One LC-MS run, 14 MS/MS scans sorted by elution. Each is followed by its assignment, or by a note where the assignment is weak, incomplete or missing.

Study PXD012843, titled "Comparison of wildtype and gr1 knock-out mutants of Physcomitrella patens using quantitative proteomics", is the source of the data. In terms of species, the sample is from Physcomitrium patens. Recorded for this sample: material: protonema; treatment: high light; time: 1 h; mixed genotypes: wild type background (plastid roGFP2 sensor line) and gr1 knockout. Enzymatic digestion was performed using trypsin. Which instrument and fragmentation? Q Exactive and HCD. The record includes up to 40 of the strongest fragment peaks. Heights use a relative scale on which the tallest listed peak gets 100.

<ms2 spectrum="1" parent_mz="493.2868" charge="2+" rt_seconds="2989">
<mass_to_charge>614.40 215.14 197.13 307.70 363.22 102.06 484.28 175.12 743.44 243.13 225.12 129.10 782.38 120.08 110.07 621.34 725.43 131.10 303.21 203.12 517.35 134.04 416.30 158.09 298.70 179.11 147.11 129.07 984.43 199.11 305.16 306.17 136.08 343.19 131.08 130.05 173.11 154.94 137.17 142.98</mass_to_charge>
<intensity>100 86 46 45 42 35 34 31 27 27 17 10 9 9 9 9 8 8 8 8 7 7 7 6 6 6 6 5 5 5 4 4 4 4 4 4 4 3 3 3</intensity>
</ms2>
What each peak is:
175.12 → y1
303.21 → y2
416.30 → y3
517.35 → y4
614.40 → y5
307.70 → y5(2+)
743.44 → y6
243.13 → b2
158.09 → y1-NH3
298.70 → y5-H2O(2+)
725.43 → y6-H2O
363.22 → y6-H2O(2+)
225.12 → b2-H2O
102.06 → a1
215.14 → a2
484.28 → p-H2O(2+)
199.11 → int(PT)
Candidates:
1) EIEPTLKR, 95%

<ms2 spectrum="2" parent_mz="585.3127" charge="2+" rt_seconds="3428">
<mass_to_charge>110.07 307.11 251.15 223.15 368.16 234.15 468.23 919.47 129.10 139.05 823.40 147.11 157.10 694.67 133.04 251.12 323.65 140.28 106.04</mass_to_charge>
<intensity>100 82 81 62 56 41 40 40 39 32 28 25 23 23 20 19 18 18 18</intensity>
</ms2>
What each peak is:
147.11 → y1
234.15 → y2
919.47 → y8
251.15 → b2
823.40 → b7
129.10 → y1-H2O
223.15 → a2
110.07 → imm(H)
Candidates:
1) HLITNEDLSK, 85%

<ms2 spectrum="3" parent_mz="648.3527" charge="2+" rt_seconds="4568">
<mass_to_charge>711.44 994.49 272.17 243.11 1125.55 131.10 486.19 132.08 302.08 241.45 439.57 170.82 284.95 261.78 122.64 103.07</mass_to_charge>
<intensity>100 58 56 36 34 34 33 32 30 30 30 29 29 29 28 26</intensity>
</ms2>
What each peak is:
711.44 → y7
243.11 → b2
486.19 → b4
Candidates:
1) NQQDVPPVVATK, 75%

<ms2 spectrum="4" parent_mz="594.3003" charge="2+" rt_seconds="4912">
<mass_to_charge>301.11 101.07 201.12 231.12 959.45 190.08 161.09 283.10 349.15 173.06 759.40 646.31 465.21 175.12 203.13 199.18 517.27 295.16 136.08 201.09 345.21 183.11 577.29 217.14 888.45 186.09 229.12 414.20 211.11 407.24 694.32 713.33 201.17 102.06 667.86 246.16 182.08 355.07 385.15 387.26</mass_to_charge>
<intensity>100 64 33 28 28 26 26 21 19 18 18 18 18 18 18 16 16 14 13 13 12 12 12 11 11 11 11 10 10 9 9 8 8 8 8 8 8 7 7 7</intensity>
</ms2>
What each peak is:
175.12 → y1
517.27 → y4
646.31 → y5
759.40 → y6
888.45 → y7
229.12 → b2
211.11 → b2-H2O
102.06 → a1
201.12 → a2
Candidates:
1) EVAELEENVR, 98%

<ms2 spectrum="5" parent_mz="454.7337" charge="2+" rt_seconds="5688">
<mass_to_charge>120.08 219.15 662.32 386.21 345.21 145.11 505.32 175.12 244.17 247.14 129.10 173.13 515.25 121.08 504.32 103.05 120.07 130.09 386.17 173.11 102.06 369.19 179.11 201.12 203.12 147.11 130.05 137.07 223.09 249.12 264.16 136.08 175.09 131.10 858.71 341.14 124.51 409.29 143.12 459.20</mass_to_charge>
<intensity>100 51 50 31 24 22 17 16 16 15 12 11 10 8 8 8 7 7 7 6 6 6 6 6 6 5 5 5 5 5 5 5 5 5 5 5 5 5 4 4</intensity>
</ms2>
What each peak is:
175.12 → y1
386.21 → y3
515.25 → y4
662.32 → y5
247.14 → b2
369.19 → y3-NH3
249.12 → y4-H2O(2+)
219.15 → a2
102.06 → imm(E)
120.08 → imm(F)
Candidates:
1) FVFEPNR, 75%

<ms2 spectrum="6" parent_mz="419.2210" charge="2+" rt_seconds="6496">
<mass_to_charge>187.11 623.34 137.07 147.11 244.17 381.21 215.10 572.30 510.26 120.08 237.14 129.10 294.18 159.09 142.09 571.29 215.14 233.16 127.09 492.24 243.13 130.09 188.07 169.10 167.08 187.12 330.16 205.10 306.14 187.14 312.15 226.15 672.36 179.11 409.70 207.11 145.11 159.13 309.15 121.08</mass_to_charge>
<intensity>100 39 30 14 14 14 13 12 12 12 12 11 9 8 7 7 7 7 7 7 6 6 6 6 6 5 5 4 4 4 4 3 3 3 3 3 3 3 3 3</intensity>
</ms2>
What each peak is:
147.11 → y1
294.18 → y2
381.21 → y3
510.26 → y4
623.34 → y5
215.10 → b2
129.10 → y1-H2O
130.09 → y1-NH3
492.24 → y4-H2O
187.11 → a2
215.14 → int(LE-CO)
243.13 → int(LE)
312.15 → int(LES-H2O)
330.16 → int(LES)
120.08 → imm(F)
Candidates:
1) DVLESFK, 90%

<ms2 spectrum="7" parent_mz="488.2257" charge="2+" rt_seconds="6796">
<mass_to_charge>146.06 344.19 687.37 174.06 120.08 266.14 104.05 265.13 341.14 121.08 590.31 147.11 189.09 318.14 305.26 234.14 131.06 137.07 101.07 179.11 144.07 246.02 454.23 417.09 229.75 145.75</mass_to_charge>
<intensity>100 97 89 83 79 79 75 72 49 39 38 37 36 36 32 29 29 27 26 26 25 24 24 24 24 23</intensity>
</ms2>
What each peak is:
147.11 → y1
234.14 → y2
590.31 → y5
687.37 → y6
344.19 → y6(2+)
174.06 → b1
146.06 → a1
341.14 → int(PDQ)
454.23 → int(PDQL)
101.07 → imm(Q)
104.05 → imm(M)
Candidates:
1) [Acetyl]-MDPDQLSK, 80%

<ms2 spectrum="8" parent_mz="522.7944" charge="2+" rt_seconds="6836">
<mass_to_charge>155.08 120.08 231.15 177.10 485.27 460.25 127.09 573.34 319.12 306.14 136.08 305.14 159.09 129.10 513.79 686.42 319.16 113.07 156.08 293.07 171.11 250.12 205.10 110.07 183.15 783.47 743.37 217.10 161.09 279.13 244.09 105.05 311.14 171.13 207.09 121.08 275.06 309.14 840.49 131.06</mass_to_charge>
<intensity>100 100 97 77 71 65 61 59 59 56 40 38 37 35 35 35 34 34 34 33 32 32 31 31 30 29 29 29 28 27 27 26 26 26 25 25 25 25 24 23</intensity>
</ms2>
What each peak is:
460.25 → y5
573.34 → y6
686.42 → y7
783.47 → y8
840.49 → y9
205.10 → b2
129.10 → y1-H2O
177.10 → a2
513.79 → p-H2O(2+)
120.08 → imm(F)
Candidates:
1) GFGPLLGGQAK, 90%

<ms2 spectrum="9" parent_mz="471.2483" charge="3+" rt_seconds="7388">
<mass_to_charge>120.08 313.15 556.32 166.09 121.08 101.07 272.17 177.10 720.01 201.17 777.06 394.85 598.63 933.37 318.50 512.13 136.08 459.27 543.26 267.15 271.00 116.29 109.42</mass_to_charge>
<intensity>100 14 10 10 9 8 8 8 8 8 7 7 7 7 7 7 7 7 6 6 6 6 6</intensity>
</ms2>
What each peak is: none
Candidates: no peptide assigned

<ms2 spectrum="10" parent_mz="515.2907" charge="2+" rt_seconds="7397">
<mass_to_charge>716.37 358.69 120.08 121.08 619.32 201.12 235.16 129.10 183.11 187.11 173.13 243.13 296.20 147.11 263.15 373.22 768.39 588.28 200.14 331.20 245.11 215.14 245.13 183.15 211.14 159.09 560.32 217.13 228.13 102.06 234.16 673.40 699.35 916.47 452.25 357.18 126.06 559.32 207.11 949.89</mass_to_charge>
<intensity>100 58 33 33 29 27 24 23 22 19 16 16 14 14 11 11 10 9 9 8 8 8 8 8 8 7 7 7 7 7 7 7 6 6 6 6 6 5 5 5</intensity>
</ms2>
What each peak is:
147.11 → y1
619.32 → y5
716.37 → y6
358.69 → y6(2+)
201.12 → b2
129.10 → y1-H2O
699.35 → y6-NH3
183.11 → b2-H2O
296.20 → b3-H2O
173.13 → a2
183.15 → int(LP-CO)
211.14 → int(LP)
120.08 → imm(F)
Candidates:
1) ISLPPFNNK, 85%

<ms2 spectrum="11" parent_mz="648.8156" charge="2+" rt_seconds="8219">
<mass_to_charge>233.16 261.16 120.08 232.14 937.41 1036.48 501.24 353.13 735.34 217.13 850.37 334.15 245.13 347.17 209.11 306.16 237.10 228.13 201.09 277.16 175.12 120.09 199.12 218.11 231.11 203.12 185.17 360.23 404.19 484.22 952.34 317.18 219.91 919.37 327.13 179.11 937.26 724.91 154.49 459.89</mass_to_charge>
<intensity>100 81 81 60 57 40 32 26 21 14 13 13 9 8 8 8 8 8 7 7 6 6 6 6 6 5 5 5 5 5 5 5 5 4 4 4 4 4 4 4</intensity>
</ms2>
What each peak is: none
Candidates: no reliable match

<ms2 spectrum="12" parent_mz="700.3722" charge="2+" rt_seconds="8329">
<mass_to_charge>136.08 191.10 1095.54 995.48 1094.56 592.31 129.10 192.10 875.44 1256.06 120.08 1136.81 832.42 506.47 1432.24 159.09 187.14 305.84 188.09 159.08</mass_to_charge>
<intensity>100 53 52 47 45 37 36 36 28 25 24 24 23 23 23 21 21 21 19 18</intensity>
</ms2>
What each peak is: none
Candidates: no peptide assigned

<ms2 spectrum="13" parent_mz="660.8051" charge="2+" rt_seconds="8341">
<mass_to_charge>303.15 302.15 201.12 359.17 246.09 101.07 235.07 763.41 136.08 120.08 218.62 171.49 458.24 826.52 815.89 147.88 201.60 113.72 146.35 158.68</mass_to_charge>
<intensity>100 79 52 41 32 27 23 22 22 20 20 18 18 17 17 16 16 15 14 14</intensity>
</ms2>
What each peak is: none
Candidates: no confident match

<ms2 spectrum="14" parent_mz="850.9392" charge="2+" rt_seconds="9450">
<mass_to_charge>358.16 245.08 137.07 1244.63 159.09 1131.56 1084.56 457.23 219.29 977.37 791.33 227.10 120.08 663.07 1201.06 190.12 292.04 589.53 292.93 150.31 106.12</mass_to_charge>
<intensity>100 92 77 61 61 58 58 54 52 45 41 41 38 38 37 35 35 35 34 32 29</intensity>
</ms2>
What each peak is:
1131.56 → y10
1244.63 → y11
245.08 → b2
358.16 → b3
457.23 → b4
Candidates:
1) DELVLEGNDIELVSR, 90%